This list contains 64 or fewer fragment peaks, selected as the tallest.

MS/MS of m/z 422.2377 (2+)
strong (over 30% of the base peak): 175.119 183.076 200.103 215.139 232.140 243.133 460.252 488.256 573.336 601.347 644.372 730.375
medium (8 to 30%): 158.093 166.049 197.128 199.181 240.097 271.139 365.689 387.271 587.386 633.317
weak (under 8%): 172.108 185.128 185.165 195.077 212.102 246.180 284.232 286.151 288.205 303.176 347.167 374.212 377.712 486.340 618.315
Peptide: AQAILDGR [95%]
Calculated monoisotopic mass: 842.4610 Da
Share of listed intensity explained: 50%
Backbone bonds with an ion: 6 of 7
From protein: C4-dicarboxylate transport protein 1 (dctA1, Q9I713)
Residues: 417-424
Species: Pseudomonas aeruginosa
Measured neutral mass: 842.461 Da
Residues whose order the peaks leave open: A1-Q2
Fragment ions: 158.09 y1-NH3; 172.11 a2; 175.12 y1; 183.08 b2-NH3; 185.13 int AI; 200.10 b2; 232.14 y2; 271.14 b3; 347.17 y3; 377.71 y7-H2O++; 460.25 y4; 573.34 y5; 644.37 y6

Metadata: The material is from Pseudomonas aeruginosa PAO1. Conditions of this sample: material: cells; medium: M9 minimal medium; time: 16 h (mid-log phase). Proteins were proteolysed with trypsin. The data come from Q Exactive.